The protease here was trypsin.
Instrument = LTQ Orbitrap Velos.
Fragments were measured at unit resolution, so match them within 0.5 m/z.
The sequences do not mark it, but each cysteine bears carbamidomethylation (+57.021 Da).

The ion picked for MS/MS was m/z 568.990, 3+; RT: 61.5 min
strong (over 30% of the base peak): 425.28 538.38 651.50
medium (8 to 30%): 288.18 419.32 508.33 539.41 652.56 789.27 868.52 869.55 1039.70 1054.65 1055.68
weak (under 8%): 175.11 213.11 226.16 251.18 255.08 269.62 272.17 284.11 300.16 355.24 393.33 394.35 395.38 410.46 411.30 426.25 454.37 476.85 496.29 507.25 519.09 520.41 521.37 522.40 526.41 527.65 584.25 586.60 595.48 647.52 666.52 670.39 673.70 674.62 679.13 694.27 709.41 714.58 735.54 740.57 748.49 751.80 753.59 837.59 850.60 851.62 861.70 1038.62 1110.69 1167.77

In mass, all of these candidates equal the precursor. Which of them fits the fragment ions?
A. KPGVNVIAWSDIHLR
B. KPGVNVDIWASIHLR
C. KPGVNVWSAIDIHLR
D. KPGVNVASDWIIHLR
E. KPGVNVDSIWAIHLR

(D)

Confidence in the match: very high, 99%
Peaks accounted for:
- 175.11: y1+
- 226.16: b2+
- 288.18: y2+
- 419.32: y6++
- 425.28: y3+
- 426.25: y3+ isotope
- 476.85: y7++
- 496.29: b5+
- 538.38: y4+
- 539.41: y4+ isotope
- 595.48: b6+
- 651.50: y5+
- 652.56: y5+ isotope
- 666.52: b7+
- 709.41: b13++
- 740.57: y13++
- 753.59: b8+
- 789.27: y14++
- 837.59: y6+
- 868.52: b9+
- 869.55: b9+ isotope
- 1039.70: y8+
- 1054.65: b10+
- 1055.68: b10+ isotope
- 1110.69: y9+
- 1167.77: b11+